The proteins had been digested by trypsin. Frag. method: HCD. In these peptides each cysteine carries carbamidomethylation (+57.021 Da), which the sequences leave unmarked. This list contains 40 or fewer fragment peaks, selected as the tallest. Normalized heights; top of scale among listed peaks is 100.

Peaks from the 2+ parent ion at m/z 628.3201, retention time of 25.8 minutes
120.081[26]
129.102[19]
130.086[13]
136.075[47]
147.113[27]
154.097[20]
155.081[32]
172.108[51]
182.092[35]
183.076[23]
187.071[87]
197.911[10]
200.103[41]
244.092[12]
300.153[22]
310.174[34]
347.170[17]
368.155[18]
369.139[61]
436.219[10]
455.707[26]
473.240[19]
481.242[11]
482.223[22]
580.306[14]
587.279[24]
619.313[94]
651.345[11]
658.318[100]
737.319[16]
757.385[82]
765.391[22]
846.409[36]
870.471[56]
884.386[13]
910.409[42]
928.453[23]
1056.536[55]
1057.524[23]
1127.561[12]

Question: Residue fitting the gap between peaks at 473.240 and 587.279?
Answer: Here the gap is 114.039, a match for asparagine (N) with its residue mass of 114.043.

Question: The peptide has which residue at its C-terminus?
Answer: K, that is, lysine.

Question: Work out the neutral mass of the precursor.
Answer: 1254.626 Da, where the mass equals 2 times (m/z − 1.00728).

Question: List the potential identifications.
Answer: QAGELVANYYK (prob. 0.99)

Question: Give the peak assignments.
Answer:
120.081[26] [?]
129.102[19] [y1-H2O]
130.086[13] [y1-NH3]
136.075[47] [imm Y]
147.113[27] [y1]
154.097[20] [?]
155.081[32] [?]
172.108[51] [a2]
182.092[35] [b2-H2O]
183.076[23] [b2-NH3]
187.071[87] [internal GE]
197.911[10] [?]
200.103[41] [b2]
244.092[12] [?]
300.153[22] [internal GEL]
310.174[34] [y2]
347.170[17] [?]
368.155[18] [b4-H2O]
369.139[61] [b4-NH3]
436.219[10] [?]
455.707[26] [?]
473.240[19] [y3]
481.242[11] [b5-H2O]
482.223[22] [b5-NH3]
580.306[14] [b6-H2O]
587.279[24] [y4]
619.313[94] [parent-H2O(2+)]
651.345[11] [b7-H2O]
658.318[100] [y5]
737.319[16] [?]
757.385[82] [y6]
765.391[22] [b8-H2O]
846.409[36] [?]
870.471[56] [y7]
884.386[13] [?]
910.409[42] [?]
928.453[23] [b9-H2O]
1056.536[55] [y9]
1057.524[23] [?]
1127.561[12] [y10]

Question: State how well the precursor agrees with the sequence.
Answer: We calculate m/z 628.3195, so the error is +1.0 ppm.